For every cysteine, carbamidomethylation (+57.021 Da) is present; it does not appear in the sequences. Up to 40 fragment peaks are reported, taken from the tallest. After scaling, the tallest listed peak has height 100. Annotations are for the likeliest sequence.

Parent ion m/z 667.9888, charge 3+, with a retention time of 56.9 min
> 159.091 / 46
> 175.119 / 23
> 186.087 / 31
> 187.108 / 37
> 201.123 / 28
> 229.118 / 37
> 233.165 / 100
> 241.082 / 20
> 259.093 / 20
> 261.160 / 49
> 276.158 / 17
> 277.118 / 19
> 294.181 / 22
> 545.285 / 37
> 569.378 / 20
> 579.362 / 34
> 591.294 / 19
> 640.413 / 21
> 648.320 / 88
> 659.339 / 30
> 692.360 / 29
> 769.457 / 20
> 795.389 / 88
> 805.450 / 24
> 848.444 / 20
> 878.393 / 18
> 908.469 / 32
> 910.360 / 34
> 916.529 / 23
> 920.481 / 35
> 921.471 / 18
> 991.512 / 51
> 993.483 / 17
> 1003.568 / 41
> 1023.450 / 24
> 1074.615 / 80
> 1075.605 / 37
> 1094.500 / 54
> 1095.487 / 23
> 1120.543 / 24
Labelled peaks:
m/z 159.091: immonium W
m/z 276.158: y2
m/z 591.294: y5
m/z 648.320: y6
m/z 795.389: y7
m/z 908.469: y8
m/z 910.360: b7
m/z 1023.450: b8
m/z 1094.500: b9
Peptide call: YDWKDSN(+0.98)LALFGSDLEK [0.85]
Precursor error: +3.9 ppm | Matched intensity: 29% | Bond coverage: 7 of 16 | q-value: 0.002 | Neutral mass: 2000.945 Da | Order not fixed by the main ion series: Y1-N7, S13-L15, E16-K17

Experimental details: Sample conditions: organism: Dichocoenia stokesii; material: coral nubbin (tissue with skeleton). Enzymatic digestion was performed using trypsin. The spectra were recorded on Orbitrap Fusion Lumos.